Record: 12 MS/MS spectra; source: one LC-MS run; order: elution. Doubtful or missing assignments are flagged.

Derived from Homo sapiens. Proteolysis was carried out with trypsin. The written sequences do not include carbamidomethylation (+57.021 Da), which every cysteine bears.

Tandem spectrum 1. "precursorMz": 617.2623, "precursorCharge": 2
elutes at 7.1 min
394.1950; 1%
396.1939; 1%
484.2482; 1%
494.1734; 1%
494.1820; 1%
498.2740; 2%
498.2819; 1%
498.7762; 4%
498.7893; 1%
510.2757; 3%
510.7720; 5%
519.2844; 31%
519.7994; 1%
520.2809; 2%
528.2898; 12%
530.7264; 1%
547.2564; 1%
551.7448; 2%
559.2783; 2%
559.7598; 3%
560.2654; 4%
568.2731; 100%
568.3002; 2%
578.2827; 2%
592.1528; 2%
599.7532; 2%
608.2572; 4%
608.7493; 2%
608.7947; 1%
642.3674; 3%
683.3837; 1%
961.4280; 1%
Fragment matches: 642.3674 y5 | 592.1528 b4 | 528.2898 y4-NH3 | 494.1734 b4-H3PO4 | 961.4280 b8-H3PO4 | 568.2731 precursor-H3PO4++ | 608.2572 precursor-H2O++ | 608.7493 precursor-NH3++
Top candidate: S[+79.9663]RST[+79.9663]PVRDR
Match confidence: low
Could also be: S[+79.9663]RS[+79.9663]TPVRDR [very low]; SRS[+79.9663]T[+79.9663]PVRDR [very low]
Same sequence; the site is what is uncertain.

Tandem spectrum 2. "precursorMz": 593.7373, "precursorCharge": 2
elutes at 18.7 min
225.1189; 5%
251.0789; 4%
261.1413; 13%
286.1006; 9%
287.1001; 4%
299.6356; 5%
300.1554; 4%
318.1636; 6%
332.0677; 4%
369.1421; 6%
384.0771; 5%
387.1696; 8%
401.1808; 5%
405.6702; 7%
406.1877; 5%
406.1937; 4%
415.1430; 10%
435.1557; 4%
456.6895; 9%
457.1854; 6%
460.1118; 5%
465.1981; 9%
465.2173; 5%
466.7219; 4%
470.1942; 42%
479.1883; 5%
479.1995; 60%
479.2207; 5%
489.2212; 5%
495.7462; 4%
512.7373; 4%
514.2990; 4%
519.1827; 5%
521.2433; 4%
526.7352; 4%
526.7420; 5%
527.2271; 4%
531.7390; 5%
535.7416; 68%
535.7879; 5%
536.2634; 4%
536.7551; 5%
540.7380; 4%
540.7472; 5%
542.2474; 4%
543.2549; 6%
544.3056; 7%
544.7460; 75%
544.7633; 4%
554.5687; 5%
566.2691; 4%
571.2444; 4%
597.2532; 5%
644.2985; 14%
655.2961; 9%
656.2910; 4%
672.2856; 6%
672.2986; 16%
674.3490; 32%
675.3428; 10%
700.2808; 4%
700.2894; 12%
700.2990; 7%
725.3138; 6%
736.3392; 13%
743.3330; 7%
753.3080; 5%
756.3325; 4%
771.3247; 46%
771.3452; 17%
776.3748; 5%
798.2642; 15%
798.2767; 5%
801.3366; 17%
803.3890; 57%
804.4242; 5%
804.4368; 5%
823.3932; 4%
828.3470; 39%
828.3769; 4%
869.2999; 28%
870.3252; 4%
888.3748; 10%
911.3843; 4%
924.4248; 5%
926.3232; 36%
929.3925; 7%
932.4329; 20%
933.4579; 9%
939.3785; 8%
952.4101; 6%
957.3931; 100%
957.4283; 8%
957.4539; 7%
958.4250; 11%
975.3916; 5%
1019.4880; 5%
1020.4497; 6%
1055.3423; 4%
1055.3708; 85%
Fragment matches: 261.1413 y2 | 318.1636 y3 | 674.3490 y6 | 803.3890 y7 | 932.4329 y8 | 466.7219 y8++ | 384.0771 b3 | 798.2642 b6 | 869.2999 b7 | 435.1557 b7++ | 926.3232 b8 | 1055.3708 b9 | 300.1554 y3-H2O | 286.1006 b3-H3PO4 | 415.1430 b4-H3PO4 | 571.2444 b5-H3PO4 | 700.2894 b6-H3PO4 | 771.3247 b7-H3PO4 | 828.3470 b8-H3PO4 | 957.3931 b9-H3PO4 | 479.1995 b9-H3PO4++ | 519.1827 b9-H2O++ | 544.7460 precursor-H3PO4++
Top candidate: SS[+79.9663]EEREAGEI
Match confidence: low
Could also be: S[+79.9663]SEEREAGEI [low]
Same sequence; the site is what is uncertain.

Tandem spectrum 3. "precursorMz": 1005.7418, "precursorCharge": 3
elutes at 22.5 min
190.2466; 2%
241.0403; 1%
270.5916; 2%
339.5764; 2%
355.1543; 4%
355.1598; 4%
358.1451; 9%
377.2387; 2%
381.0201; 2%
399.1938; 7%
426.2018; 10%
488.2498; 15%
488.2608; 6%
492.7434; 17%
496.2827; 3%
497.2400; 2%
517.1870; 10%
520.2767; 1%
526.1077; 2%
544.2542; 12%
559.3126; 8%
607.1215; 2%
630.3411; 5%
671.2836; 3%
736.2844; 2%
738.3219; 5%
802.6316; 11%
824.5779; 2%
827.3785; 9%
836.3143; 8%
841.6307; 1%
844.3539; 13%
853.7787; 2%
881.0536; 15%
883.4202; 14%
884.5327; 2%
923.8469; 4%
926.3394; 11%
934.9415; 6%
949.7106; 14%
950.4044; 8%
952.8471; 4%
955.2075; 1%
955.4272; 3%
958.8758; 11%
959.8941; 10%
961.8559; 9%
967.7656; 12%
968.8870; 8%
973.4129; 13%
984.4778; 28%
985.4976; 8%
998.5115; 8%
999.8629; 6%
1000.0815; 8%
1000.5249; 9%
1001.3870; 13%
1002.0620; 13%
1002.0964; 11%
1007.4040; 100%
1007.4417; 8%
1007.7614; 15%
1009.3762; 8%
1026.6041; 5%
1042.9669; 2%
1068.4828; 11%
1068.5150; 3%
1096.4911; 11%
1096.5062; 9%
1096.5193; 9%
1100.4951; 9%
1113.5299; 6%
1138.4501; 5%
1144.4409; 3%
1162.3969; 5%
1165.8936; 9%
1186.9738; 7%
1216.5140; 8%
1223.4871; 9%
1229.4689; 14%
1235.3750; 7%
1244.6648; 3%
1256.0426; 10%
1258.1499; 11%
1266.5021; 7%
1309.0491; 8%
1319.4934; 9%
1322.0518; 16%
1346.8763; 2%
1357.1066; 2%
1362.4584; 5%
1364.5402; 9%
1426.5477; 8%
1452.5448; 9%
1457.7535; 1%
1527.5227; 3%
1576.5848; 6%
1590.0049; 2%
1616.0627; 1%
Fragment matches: 488.2608 y5 | 630.3411 y7 | 984.4778 y10 | 492.7434 y10++ | 1113.5299 y11 | 827.3785 y16++ | 934.9415 y18++ | 1042.9669 y20++ | 1100.4951 y21++ | 1362.4584 b12 | 1096.5062 y11-NH3 | 1322.0518 y26-H3PO4++ | 358.1451 b3-H2O | 1144.4409 b21-H3PO4++ | 1319.4934 b25-H2O++ | 1000.0815 precursor-NH3+++
Top candidate: [+42.0106]-MTTES[+79.9663]GSDSESKPDQEAEPQEAAGAQGR
Match confidence: very low
Could also be: [+42.0106]-MTT[+79.9663]ESGSDSESKPDQEAEPQEAAGAQGR [very low]; [+42.0106]-MTTESGS[+79.9663]DSESKPDQEAEPQEAAGAQGR [very low]; [+42.0106]-MT[+79.9663]TESGSDSESKPDQEAEPQEAAGAQGR [very low]
Same sequence; the site is what is uncertain.

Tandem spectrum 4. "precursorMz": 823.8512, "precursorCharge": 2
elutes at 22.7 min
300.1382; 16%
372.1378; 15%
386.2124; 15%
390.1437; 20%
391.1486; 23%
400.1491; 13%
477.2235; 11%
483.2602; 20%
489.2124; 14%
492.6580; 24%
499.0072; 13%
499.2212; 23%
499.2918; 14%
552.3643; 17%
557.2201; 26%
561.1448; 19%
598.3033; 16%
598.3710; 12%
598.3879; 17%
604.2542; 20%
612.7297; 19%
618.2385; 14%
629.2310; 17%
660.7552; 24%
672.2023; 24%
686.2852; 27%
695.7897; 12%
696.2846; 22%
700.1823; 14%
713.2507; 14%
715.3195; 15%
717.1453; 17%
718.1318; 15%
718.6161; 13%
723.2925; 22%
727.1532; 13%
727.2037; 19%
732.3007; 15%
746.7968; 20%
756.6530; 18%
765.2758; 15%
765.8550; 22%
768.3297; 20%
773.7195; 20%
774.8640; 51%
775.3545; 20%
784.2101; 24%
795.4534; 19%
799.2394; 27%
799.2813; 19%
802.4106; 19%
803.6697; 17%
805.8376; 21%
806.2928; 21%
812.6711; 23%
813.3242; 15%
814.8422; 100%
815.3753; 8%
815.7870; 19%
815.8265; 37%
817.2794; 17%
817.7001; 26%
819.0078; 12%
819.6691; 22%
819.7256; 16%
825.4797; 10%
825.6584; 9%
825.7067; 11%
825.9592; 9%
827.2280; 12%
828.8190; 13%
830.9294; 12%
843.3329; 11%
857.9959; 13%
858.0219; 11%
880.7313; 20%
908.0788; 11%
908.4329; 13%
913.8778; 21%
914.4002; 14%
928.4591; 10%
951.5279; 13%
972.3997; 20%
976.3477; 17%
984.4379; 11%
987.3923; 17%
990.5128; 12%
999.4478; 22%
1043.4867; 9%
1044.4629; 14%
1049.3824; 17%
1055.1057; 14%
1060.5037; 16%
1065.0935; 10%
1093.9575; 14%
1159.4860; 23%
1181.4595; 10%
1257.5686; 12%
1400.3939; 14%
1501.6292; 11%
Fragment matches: 390.1437 y2 | 489.2124 y3 | 386.2124 b3 | 499.2918 b4 | 598.3710 b5 | 1257.5686 b10 | 1060.5037 b9-H3PO4 | 774.8640 precursor-H3PO4++ | 814.8422 precursor-H2O++
Top candidate: RTQIVYS[+79.9663]DDVY[+79.9663]K
Match confidence: low
Could also be: RTQIVY[+79.9663]SDDVY[+79.9663]K [very low]
Same sequence; the site is what is uncertain.

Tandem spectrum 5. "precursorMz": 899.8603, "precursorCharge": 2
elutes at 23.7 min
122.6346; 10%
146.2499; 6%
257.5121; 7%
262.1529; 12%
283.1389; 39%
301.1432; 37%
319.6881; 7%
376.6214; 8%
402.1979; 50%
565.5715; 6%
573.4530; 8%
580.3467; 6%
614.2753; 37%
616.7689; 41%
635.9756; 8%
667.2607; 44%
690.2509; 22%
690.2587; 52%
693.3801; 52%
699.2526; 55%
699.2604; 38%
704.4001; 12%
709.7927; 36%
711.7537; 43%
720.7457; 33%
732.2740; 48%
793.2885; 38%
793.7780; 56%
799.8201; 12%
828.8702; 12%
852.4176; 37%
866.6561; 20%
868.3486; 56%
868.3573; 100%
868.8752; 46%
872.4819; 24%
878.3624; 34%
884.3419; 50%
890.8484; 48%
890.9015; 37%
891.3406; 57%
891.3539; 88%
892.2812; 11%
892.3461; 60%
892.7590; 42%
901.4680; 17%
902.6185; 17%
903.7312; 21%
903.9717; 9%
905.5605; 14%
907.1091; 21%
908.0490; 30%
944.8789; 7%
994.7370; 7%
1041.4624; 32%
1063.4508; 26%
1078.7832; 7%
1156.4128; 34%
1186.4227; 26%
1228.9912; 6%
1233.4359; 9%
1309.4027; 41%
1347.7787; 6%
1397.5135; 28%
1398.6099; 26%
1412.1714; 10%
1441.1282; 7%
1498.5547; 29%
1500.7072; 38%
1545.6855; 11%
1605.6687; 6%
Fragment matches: 1397.5135 y10 | 699.2604 y10++ | 1498.5547 y11 | 402.1979 b4 | 614.2753 b6 | 892.3461 b8 | 667.2607 y10-CH4SO++ | 690.2587 y10-H2O++ | 283.1389 b3-H2O | 890.8484 precursor-H2O++ | 891.3406 precursor-NH3++ | 891.3539 precursor-H2O++ M+1
Top candidate: NSVTPDMM[+15.9949]EEMY[+79.9663]KK
Match confidence: low
Could also be: NSVTPDMMEEM[+15.9949]Y[+79.9663]KK [very low]; NSVTPDM[+15.9949]MEEMY[+79.9663]KK [very low]
Same sequence; the site is what is uncertain.

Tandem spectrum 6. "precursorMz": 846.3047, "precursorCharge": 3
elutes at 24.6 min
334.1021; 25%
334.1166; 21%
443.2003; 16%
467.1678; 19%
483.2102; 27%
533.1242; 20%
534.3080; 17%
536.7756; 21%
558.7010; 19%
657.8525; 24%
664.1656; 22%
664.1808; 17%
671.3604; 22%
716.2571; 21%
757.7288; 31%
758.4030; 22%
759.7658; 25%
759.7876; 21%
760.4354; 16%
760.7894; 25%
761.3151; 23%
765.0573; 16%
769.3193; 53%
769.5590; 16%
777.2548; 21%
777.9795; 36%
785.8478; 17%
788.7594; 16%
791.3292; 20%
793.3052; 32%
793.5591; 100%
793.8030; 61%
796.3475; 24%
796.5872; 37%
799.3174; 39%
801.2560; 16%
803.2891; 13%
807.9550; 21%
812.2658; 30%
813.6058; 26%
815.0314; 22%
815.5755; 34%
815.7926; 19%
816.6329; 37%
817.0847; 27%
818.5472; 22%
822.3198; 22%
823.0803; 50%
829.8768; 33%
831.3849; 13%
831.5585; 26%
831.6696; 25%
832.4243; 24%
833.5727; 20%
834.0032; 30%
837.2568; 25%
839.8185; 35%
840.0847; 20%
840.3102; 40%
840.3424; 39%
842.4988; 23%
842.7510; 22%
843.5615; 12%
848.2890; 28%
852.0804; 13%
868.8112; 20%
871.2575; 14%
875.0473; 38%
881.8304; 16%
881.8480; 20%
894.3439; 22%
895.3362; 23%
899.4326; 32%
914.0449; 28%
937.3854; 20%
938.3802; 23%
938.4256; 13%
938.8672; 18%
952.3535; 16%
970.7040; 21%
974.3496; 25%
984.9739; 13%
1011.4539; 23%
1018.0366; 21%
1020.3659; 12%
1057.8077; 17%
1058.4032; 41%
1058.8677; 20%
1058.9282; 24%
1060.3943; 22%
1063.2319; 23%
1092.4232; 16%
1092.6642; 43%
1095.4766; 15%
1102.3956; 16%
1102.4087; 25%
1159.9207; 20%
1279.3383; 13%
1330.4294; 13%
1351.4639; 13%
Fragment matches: 443.2003 y10++ | 716.2571 y14++ | 759.7658 y15++ | 937.3854 y18++ | 1058.8677 y19++ | 1102.3956 y20++ | 1159.9207 y21++ | 334.1021 b3 | 664.1656 b5 | 777.2548 b6 | 840.3102 precursor-H2O+++
Top candidate: SMDSY[+79.9663]LNQSY[+79.9663]GMDNHSGGGGGSR
Match confidence: medium
Could also be: SMDSY[+79.9663]LNQSYGMDNHS[+79.9663]GGGGGSR [very low]
Same sequence; the site is what is uncertain.

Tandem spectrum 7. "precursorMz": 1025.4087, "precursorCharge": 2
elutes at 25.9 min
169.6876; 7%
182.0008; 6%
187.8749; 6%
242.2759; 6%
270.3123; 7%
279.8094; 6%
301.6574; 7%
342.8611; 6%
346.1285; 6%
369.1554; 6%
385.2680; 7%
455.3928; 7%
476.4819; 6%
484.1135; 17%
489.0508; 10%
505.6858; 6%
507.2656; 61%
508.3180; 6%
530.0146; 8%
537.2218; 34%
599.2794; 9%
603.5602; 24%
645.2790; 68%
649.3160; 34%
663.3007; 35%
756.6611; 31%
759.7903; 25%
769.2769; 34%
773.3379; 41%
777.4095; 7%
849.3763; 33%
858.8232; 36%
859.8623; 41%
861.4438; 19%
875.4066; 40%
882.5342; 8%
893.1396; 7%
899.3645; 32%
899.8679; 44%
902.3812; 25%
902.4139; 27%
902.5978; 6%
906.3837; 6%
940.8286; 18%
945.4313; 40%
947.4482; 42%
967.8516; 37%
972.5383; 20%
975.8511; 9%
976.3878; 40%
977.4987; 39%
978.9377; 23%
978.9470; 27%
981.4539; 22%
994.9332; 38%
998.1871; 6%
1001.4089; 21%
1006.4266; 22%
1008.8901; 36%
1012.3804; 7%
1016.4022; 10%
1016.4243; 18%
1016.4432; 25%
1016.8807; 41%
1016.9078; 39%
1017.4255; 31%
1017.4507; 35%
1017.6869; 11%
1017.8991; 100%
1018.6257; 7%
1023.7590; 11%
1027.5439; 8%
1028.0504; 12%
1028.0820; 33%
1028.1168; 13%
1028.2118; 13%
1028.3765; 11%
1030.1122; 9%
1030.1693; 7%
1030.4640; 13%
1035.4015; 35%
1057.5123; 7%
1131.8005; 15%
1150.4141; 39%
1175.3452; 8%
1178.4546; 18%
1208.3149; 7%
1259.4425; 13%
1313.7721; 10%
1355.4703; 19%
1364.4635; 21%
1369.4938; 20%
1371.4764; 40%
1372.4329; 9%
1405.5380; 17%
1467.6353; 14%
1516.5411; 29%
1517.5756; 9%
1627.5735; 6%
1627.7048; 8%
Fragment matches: 645.2790 y5 | 773.3379 y6 | 902.3812 y7 | 1016.4243 y8 | 663.3007 b6 | 1405.5380 b11 | 1369.4938 y10-H2O | 1016.4022 precursor-H2O++
Top candidate: VADFTEQY[+79.9663]NEQY[+79.9663]GAVR
Match confidence: high
Theoretical neutral mass: 2048.7918 Da

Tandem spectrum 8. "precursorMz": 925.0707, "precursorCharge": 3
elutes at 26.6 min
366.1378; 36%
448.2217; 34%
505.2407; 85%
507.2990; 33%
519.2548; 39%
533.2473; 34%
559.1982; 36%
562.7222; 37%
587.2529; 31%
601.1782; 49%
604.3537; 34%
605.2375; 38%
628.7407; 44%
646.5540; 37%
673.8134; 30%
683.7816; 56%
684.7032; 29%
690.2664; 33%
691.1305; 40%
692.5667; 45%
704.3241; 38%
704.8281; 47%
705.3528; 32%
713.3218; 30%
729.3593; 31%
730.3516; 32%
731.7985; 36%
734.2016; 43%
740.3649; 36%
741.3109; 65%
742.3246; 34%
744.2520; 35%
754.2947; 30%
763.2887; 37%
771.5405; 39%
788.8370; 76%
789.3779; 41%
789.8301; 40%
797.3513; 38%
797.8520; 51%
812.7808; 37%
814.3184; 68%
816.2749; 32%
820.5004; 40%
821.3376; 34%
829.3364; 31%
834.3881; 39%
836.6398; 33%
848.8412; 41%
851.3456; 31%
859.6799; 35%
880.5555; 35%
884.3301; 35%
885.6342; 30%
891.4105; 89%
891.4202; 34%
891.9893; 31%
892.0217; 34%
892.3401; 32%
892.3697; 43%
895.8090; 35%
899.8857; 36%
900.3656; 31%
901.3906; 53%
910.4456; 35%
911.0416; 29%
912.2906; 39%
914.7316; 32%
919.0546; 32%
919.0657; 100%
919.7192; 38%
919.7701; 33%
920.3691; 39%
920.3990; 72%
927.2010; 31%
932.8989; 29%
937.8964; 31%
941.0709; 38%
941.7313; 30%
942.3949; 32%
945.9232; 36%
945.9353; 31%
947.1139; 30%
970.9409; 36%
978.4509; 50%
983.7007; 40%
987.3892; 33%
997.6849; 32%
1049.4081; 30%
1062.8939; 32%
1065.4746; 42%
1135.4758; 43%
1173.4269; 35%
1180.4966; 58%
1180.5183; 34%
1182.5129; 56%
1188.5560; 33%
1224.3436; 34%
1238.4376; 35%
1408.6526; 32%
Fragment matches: 448.2217 y4 | 505.2407 y5 | 705.3528 y7 | 834.3881 y8 | 891.4202 y9 | 978.4509 y10 | 1065.4746 y11 | 533.2473 y11++ | 1180.5183 y12 | 704.3241 y14++ | 945.9353 y19++ | 754.2947 b6 | 562.7222 b10++ | 683.7816 b12++ | 797.3513 b14++ | 1049.4081 b9-H2O | 731.7985 b13-H2O++ | 788.8370 b14-NH3++ | 932.8989 b17-H2O++ | 919.0657 precursor-H2O+++ | 704.8281 y14++ M+1 | 797.8520 b14++ M+1
Top candidate: QTS[+79.9663]NRSEPSGEINIDSSGETVGSGER
Match confidence: low
Could also be: QT[+79.9663]SNRSEPSGEINIDSSGETVGSGER [very low]; QTSNRS[+79.9663]EPSGEINIDSSGETVGSGER [very low]
Same sequence; the site is what is uncertain.

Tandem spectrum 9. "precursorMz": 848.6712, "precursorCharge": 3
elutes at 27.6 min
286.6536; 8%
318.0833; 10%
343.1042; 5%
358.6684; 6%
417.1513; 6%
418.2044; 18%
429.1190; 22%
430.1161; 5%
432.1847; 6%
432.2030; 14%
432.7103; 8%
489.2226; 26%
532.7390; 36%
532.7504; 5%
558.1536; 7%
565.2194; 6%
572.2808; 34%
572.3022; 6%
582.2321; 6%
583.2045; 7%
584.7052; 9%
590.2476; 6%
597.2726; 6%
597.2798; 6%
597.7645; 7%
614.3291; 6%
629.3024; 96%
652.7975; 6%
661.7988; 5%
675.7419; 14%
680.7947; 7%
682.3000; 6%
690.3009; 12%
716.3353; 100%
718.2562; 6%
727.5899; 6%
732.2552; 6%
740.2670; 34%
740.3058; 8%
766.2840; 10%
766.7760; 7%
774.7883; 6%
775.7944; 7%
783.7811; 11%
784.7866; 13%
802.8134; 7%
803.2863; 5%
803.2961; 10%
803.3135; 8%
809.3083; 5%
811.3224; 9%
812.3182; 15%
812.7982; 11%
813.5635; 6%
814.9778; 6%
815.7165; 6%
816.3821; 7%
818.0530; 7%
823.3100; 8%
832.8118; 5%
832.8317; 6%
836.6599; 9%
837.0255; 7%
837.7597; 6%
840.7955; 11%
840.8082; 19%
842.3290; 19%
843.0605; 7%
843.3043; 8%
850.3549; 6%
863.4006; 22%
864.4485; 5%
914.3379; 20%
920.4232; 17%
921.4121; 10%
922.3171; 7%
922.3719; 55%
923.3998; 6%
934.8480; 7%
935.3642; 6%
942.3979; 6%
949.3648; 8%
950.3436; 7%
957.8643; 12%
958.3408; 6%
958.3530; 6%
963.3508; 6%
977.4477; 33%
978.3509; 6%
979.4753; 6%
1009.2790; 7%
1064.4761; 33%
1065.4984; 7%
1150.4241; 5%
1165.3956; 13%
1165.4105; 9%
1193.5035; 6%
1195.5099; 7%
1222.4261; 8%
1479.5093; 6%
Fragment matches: 1064.4761 b10 | 532.7390 b10++ | 766.2840 b14++ | 957.8643 b18++ | 732.2552 y13-NH3++ | 740.3058 y14-H3PO4++ | 572.2808 b6-H2O | 843.3043 b16-H2O++ | 949.3648 b18-NH3++
Top candidate: RGSTTSIPS[+79.9663]PQS[+79.9663]DGGDPNQPDDR
Match confidence: very low
Could also be: RGSTTS[+79.9663]IPSPQS[+79.9663]DGGDPNQPDDR [very low]; RGSTTS[+79.9663]IPS[+79.9663]PQSDGGDPNQPDDR [very low]; ASRRGAEEEEEEEDDDSGEEM[+15.9949]K via the M+1 peak [very low]

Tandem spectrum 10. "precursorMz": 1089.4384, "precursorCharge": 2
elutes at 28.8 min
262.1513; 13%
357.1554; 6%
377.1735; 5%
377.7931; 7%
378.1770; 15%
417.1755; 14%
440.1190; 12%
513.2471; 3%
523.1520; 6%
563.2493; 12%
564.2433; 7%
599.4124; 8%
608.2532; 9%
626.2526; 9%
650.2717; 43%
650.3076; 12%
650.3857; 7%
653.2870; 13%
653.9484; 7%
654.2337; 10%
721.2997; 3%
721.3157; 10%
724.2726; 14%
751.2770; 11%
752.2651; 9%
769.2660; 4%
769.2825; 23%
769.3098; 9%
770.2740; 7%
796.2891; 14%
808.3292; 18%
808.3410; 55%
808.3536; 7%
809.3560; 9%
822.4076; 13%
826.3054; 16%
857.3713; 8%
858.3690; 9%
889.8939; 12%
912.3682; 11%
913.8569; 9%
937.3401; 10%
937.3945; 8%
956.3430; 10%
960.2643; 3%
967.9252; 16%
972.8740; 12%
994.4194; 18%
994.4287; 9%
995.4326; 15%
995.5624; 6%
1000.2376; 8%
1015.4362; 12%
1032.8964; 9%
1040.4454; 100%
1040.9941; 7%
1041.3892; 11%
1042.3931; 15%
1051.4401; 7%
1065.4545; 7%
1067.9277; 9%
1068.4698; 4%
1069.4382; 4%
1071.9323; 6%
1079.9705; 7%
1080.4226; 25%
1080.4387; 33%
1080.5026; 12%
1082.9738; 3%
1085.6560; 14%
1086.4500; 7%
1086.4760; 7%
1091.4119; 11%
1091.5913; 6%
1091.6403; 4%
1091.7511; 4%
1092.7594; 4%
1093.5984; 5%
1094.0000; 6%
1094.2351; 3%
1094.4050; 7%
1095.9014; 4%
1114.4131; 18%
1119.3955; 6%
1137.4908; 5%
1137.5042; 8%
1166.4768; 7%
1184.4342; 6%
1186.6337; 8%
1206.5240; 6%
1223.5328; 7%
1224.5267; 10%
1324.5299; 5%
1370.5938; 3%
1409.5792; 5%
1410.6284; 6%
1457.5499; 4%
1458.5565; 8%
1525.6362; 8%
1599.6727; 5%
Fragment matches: 262.1513 y2 | 377.1735 y3 | 563.2493 y5 | 650.2717 y6 | 721.3157 y7 | 808.3410 y8 | 994.4194 y9 | 1065.4545 y10 | 1223.5328 y12 | 1409.5792 y14 | 440.1190 b4 | 769.2825 b7 | 826.3054 b8 | 1042.3931 b10 | 1184.4342 b12 | 1457.5499 b14 | 1206.5240 y12-NH3 | 889.8939 y18-NH3++ | 523.1520 b5-H2O | 751.2770 b7-H2O | 857.3713 b9-H3PO4 | 937.3401 b9-H2O | 1015.4362 b11-H3PO4 | 1086.4760 b12-H3PO4 | 1040.4454 precursor-H3PO4++ | 1080.4226 precursor-H2O++ | 1224.5267 y12 M+1
Top candidate: S[+79.9663]QSGTLDGESAAWSASGEDSR
Match confidence: fairly high
Could also be: SQS[+79.9663]GTLDGESAAWSASGEDSR [very low]
Same sequence; the site is what is uncertain.
Theoretical neutral mass: 2176.8546 Da

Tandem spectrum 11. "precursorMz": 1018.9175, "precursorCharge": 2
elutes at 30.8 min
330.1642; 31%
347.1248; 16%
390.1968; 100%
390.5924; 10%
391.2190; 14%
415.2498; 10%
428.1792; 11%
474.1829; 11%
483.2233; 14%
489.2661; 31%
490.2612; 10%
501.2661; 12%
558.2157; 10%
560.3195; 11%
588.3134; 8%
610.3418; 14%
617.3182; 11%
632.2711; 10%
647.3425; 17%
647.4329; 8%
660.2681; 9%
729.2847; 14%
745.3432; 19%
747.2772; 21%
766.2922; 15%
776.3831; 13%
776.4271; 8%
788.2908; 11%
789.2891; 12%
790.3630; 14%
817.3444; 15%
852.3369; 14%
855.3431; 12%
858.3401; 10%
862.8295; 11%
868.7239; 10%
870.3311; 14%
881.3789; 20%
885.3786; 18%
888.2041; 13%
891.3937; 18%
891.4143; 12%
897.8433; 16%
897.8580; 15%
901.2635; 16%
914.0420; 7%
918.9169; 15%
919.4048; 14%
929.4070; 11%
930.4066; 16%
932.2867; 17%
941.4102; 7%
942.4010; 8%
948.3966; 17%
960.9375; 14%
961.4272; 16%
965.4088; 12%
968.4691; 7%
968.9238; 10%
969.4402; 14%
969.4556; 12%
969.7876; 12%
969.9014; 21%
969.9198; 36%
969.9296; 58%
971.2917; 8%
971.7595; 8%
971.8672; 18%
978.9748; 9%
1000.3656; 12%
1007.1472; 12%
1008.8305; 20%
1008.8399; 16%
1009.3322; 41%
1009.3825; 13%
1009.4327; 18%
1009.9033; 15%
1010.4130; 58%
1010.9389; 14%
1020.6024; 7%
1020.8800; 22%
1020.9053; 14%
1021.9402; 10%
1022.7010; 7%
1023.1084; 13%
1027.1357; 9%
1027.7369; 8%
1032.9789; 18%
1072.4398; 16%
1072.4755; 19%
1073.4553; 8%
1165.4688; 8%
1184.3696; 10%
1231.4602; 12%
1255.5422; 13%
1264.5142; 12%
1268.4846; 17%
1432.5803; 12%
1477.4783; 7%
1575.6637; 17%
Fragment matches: 390.1968 y4 | 489.2661 y5 | 647.3425 y7 | 776.3831 y8 | 891.4143 y9 | 1264.5142 y12 | 897.8580 y16++ | 330.1642 b3 | 789.2891 y14-NH3++ | 588.3134 b5-H2O | 790.3630 b7-H3PO4 | 870.3311 b7-H2O | 919.4048 b8-H3PO4 | 969.9296 precursor-H3PO4++ | 1009.9033 precursor-H2O++ | 1010.4130 precursor-NH3++
Top candidate: LESLYS[+79.9663]DEEDESAVGADK
Match confidence: medium
Could also be: LES[+79.9663]LYSDEEDESAVGADK [very low]
Same sequence; the site is what is uncertain.

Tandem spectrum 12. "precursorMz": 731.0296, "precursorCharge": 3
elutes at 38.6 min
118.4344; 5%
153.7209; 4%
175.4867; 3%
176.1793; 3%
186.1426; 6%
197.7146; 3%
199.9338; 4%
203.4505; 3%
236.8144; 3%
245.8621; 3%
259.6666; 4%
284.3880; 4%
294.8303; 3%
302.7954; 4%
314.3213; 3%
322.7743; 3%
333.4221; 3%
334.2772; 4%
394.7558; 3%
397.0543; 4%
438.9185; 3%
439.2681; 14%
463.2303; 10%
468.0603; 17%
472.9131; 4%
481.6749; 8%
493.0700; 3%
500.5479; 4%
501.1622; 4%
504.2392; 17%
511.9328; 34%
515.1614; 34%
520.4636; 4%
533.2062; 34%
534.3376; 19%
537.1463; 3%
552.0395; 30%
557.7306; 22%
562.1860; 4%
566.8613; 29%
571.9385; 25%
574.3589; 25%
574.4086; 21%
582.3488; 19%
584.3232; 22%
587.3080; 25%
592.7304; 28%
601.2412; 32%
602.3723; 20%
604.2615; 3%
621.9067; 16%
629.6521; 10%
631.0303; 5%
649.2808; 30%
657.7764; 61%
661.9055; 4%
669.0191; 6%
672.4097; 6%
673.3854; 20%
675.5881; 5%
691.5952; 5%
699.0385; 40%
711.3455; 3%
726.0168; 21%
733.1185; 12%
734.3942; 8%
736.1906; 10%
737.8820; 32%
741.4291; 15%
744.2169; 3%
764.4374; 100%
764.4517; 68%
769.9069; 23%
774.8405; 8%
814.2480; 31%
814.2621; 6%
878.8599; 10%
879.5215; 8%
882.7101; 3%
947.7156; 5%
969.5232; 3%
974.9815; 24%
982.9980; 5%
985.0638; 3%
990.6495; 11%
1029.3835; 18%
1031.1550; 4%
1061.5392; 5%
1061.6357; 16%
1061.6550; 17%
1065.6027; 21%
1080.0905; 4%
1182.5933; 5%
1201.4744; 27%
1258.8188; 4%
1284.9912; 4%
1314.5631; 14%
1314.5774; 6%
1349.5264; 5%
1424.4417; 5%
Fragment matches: 764.4374 y6 | 439.2681 y7++ | 1061.6550 y9 | 769.9069 y14++ | 1029.3835 b9 | 1201.4744 b11 | 601.2412 b11++ | 1314.5631 b12 | 657.7764 b12++ | 982.9980 y18-H3PO4++ | 592.7304 b11-NH3++
Top candidate: KDS[+79.9663]LESDSSTAIIPHELIR
Match confidence: medium
Could also be: KDSLES[+79.9663]DSSTAIIPHELIR [very low]; KDSLESDS[+79.9663]STAIIPHELIR [very low]
Same sequence; the site is what is uncertain.